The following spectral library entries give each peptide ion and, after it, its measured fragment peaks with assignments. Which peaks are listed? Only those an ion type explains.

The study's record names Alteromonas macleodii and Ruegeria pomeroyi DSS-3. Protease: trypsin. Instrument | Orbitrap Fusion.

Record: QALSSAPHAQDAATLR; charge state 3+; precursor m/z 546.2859
172.107|169 a2
173.128|59 internal LS-CO
175.119|200 y1
182.092|212 b2-H2O
183.076|71 b2-NH3
183.112|154 internal LS-H2O
200.102|131 b2
201.123|231 internal LS
207.124|104 internal PH-CO
235.118|284 internal PH
296.159|94 b3-NH3
387.698|121 b8-H2O^2
460.286|56 y4
491.756|333 y9^2
531.328|262 y5
540.281|999 y10^2
575.800|92 y11^2
619.315|126 y12^2
637.328|55 b7-H2O
646.350|179 y6
662.832|276 y13^2
719.374|108 y14^2
719.875|116 y14^2 M+1
774.408|274 y7
845.444|551 y8
982.506|140 y9
1079.554|194 y10
Est. probability: 0.99

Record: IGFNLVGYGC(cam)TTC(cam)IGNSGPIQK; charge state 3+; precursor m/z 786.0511
171.113|124 b2
205.097|127 internal GF
228.134|134 internal NL
242.150|162 internal IQ
257.160|183 y2-H2O
258.145|230 y2-NH3
275.171|246 y2
318.181|235 b3
319.140|195 internal GFN
432.222|275 b4
485.308|270 y4
542.330|322 y5
545.306|138 b5
627.349|114 b6-NH3
629.360|244 y6
644.377|189 b6
743.403|207 y7
783.398|154 y8-NH3
800.424|999 y8
913.509|341 y9
1073.539|291 y10
1174.590|132 y11
Est. probability: 0.99

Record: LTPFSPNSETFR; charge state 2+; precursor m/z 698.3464
175.119|413 y1
187.144|233 a2
215.139|135 b2
332.160|386 internal PFS
425.706|145 y7^2
460.216|127 y8-H2O^2
469.222|146 y8^2
591.282|342 y10^2
639.315|107 y5
850.403|999 y7
937.435|972 y8
1084.503|482 y9
1181.557|446 y10
1265.579|143 y11-NH3
Est. probability: 0.99